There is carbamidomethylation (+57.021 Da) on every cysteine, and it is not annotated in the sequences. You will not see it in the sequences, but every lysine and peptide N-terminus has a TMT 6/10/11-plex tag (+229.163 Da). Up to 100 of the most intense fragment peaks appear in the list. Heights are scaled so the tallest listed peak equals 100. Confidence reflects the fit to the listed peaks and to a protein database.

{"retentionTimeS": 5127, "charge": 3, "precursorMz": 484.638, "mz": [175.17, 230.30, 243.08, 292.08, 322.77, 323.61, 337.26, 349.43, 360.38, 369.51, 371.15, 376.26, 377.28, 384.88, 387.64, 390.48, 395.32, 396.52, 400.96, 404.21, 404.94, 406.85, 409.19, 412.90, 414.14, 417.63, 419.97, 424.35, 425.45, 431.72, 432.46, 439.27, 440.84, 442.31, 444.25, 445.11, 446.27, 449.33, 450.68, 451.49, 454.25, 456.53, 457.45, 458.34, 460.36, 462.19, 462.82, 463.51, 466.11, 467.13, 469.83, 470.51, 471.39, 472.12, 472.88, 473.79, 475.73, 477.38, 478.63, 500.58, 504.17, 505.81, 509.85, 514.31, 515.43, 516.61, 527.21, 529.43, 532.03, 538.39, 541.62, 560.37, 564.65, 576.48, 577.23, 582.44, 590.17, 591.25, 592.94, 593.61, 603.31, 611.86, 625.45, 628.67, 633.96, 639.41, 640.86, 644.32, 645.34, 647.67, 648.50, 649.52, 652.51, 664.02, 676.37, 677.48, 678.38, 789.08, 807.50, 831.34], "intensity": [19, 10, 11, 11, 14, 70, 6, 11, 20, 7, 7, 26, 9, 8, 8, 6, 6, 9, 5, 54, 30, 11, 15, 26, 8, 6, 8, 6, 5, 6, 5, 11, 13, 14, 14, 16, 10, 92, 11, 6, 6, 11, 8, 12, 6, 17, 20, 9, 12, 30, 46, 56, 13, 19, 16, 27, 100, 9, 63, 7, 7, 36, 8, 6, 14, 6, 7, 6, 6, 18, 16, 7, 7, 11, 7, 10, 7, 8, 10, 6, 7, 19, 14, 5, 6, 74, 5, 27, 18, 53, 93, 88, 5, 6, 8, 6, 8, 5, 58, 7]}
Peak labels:
mz,ion
175.17,y1 +R
323.61,y3²⁺ +IK
538.39,y7²⁺
678.38,b4
807.50,b5 +E
404.21,b5²⁺
639.41,b7²⁺ +IK
515.43,y2-NH3
460.36,b2-H2O
516.61,y2-NH3 M+1
Assignment: FTLSEIKR [near certain, 99%]
Molecular formula: C61[13C]8H116N14[15N]2O17 | Calculated mass: 1450.8913 Da | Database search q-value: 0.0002 | Source protein: Cyclin-dependent kinase 9 (CDK9, P50750) | Residues: 121-128 | Species: Homo sapiens | Precursor neutral mass: 1450.892 Da

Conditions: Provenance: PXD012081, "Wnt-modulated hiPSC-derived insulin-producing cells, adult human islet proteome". This sample is of Homo sapiens origin. The sample: run type: fraction series; material: hiPSC-derived pancreatic endocrine cells and adult pancreatic islets (mixed in TMT pool); extract: basic pH reversed-phase peptide fraction. The protease here was trypsin. The instrument in this experiment was Orbitrap Fusion; ions were fragmented by CID. Fragment masses are of low resolution, good to about 0.5 m/z.